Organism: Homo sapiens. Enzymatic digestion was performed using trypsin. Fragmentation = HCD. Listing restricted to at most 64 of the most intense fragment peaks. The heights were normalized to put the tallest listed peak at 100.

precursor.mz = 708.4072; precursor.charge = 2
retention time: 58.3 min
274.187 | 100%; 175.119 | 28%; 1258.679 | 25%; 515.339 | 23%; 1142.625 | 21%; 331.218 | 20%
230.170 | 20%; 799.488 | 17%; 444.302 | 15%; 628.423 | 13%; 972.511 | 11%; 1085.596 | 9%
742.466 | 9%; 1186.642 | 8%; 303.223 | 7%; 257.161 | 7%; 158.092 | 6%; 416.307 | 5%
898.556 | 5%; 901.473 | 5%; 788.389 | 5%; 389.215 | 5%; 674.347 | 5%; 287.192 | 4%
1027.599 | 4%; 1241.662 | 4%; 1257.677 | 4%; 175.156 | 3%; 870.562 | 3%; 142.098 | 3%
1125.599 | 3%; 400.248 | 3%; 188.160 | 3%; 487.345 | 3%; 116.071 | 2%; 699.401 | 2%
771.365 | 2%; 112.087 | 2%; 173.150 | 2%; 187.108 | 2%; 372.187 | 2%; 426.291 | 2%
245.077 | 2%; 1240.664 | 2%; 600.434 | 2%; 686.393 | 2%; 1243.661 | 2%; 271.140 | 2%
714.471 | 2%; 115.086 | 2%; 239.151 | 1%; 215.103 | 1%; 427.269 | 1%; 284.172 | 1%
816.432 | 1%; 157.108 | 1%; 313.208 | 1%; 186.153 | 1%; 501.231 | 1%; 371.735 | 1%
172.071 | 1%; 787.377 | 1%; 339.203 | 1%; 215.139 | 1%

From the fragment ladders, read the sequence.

A precursor at m/z 708.4072 with charge 2+ means a neutral mass of 1414.800 Da.

For the y series, read from the C-terminus and start from water plus a proton (19.018):
y1 175.119: +156.101 = R
y2 274.187: +99.068 = V
y3 389.215: +115.028 = D
y? 674.347: +285.132 = a gap consistent with E + R, or V + W
y? 788.389: +114.042 = N
y? 901.473: +113.084 = L/I
y? 972.511: +71.038 = A
y? 1085.596: +113.085 = L/I
Beyond the last y ion, up to the whole peptide (MH+): 330.21 = T with the terminal +229.16

Starting from a proton (1.007), the b series reads from the N-terminus:
b1 331.218: +330.211 = T with the terminal +229.16
b2 444.302: +113.084 = L/I
b3 515.339: +71.037 = A
b4 628.423: +113.084 = L/I
b5 742.466: +114.043 = N
b6 799.488: +57.022 = G
b7 898.556: +99.068 = V
b8 1027.599: +129.043 = E
b9 1142.625: +115.026 = D
Taking water and the last b ion from MH+ leaves 255.17 = a gap consistent with R + V

The peptide comes out as (+229.16)-TIALNGVEDVR, calculated mass 1414.798 Da. The masses do not tell L from I, so that choice is not read from the ladders.

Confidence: 99%
Fragment ions:
* 175.119 = y1 +R
* 274.187 = y2 +V
* 389.215 = y3 +D
* 674.347 = y6 +GVE
* 788.389 = y7 +N
* 901.473 = y8 +L
* 972.511 = y9 +A
* 1085.596 = y10 +I
* 331.218 = b1 +(+229.16)-T
* 444.302 = b2 +I
* 515.339 = b3 +A
* 628.423 = b4 +L
* 742.466 = b5 +N
* 799.488 = b6 +G
* 898.556 = b7 +V
* 1027.599 = b8 +E
* 1142.625 = b9 +D
* 157.108 = y1-H2O
* 158.092 = y1-NH3
* 257.161 = y2-NH3
* 372.187 = y3-NH3
* 501.231 = y4-NH3
* 771.365 = y7-NH3
* 426.291 = b2-H2O
* 1125.599 = b9-NH3
* 303.223 = a1
* 416.307 = a2
* 487.345 = a3
* 714.471 = a5
* 870.562 = a7
* 699.401 = p-H2O^2
* 172.071 = NG internal
* 187.108 = DV-CO internal
* 215.103 = DV internal
* 245.077 = ED internal
* 271.140 = NGV internal
* 112.087 = immonium R-NH3
* 230.170 = intact tag